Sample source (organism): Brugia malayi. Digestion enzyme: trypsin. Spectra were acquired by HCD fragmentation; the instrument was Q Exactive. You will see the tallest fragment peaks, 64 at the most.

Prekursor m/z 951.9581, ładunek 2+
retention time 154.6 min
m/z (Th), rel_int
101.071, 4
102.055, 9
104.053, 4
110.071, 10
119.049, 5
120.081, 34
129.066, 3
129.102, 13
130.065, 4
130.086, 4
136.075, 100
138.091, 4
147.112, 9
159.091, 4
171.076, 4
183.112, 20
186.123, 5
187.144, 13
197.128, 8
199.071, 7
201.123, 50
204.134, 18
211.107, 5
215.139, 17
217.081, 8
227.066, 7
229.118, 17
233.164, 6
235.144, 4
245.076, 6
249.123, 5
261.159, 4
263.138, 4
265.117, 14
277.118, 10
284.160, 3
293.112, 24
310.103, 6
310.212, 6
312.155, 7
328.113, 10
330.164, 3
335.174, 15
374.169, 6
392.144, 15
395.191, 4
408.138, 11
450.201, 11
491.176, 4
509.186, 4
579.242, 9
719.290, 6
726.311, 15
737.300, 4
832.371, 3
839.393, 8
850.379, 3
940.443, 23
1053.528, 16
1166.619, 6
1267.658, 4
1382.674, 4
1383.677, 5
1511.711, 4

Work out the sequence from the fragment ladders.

In neutral form, the 2+ precursor at m/z 951.9581 has a mass of 1901.902 Da.

With water plus a proton (19.018) as the starting point, the y ladder from the C-terminus reads:
y1 147.112: +128.094 = K
y2 204.134: +57.022 = G
y3 335.174: +131.040 = M
y4 450.201: +115.027 = D
y5 579.242: +129.041 = E
y6 726.311: +147.069 = F
y7 839.393: +113.082 = L/I
y8 940.443: +101.050 = T
y9 1053.528: +113.085 = L/I
y10 1166.619: +113.091 = L/I
y11 1267.658: +101.039 = T
y12 1382.674: +115.016 = D
How far from the last y ion to MH+? 520.23 = an unresolved gap

b series read N-terminus first; origin at a proton (1.007):
b2 229.118: +228.111 = perhaps D + L/I, or E + V, or M + P (order unknown)
b(n) 737.300: +508.182 = an unresolved gap
b(n) 850.379: +113.079 = L/I

From b 229.118, y 1382.674 and the neutral mass: 292.12 = perhaps E + Y (order unknown)

Reading, N- to C-terminus: {228.111}{292.12}DTLLTLFEDMGK (unresolved stretches are given as masses). Read L as L or I.

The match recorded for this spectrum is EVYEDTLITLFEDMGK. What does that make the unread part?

EV weighs 228.111, for the gap of 228.111.
YE weighs 292.106, for the gap of 292.12.
Calculated mass 1901.897 Da; observed 1901.902 Da.

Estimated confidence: almost certain
Peak identities: {"147.112": "y1", "204.134": "y2", "335.174": "y3", "450.201": "y4", "579.242": "y5", "726.311": "y6", "839.393": "y7", "940.443": "y8", "1053.528": "y9", "1166.619": "y10", "1267.658": "y11", "1382.674": "y12", "229.118": "b2", "737.300": "b6", "850.379": "b7", "129.102": "y1-18", "130.086": "y1-17", "186.123": "y2-18", "211.107": "b2-18", "374.169": "b3-18", "719.290": "b6-18", "832.371": "b7-18", "102.055": "a1", "201.123": "a2", "187.144": "TL-28 internal", "197.128": "TL-18 internal", "199.071": "DT-18 internal", "215.139": "TL internal", "217.081": "DT internal", "227.066": "ED-18 internal", "233.164": "LF-28 internal", "235.144": "VY-28 internal", "245.076": "ED internal", "249.123": "FE-28 internal", "261.159": "LF internal", "263.138": "VY internal", "265.117": "YE-28 internal", "277.118": "FE internal", "293.112": "YE internal", "312.155": "DTL-18 internal", "330.164": "DTL internal", "392.144": "FED internal", "408.138": "YED internal", "509.186": "YEDT internal", "104.053": "immonium M", "120.081": "immonium F", "136.075": "immonium Y", "1383.677": "y12 13C"}